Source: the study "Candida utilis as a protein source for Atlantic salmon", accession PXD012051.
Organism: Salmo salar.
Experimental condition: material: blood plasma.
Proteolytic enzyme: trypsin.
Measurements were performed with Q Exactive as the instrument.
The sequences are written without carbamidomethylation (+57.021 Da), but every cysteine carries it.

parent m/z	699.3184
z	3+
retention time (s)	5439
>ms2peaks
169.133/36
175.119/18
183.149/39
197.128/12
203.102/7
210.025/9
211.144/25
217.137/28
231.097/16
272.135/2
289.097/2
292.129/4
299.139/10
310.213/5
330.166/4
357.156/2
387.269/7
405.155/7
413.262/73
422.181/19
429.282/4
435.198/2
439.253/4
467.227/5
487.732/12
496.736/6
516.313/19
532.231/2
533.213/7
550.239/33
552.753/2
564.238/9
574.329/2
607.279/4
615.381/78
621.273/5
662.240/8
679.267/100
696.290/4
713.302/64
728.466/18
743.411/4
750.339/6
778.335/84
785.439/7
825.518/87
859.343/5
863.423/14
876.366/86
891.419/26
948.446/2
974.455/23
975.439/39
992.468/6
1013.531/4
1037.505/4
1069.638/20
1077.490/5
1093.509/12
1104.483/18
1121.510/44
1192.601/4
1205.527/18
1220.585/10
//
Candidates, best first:
- RDYEDVITEVYYQCSR 99%
Modifications: only the fixed ones
Formula: C90H134N24O32S
Theoretical neutral mass: 2094.9317 Da
Error: +0.8 ppm
Cleavages seen: 13 of 15
Protein: Complement factor H (LOC106595673, A0ABM3CBC1)
Position in protein: 713-728
Taxon: Salmo salar
Precursor neutral mass: 2094.933 Da
Stretches of unproven order: R1-D2, C14-S15
Fragment matches:
175.119	y1+
203.102	internal TE-CO
231.097	internal TE
272.135	b2+
289.097	internal QC
292.129	internal YQ
330.166	internal TEV
357.156	y5++
405.155	y3-NH3+
422.181	y3+
435.198	b3+
487.732	b8-H2O++
496.736	b8++
532.231	y4-H2O+
533.213	y4-NH3+
550.239	y4+
564.238	b4+
662.240	b5-NH3+
679.267	b5+
713.302	y5+
750.339	a6+
778.335	b6+
859.343	y6-NH3+
863.423	a7+
876.366	y6+
891.419	b7+
974.455	b8-H2O+
975.439	y7+
992.468	b8+
1093.509	a9+
1104.483	y8+
1121.510	b9+
1205.527	y9+
1220.585	b10+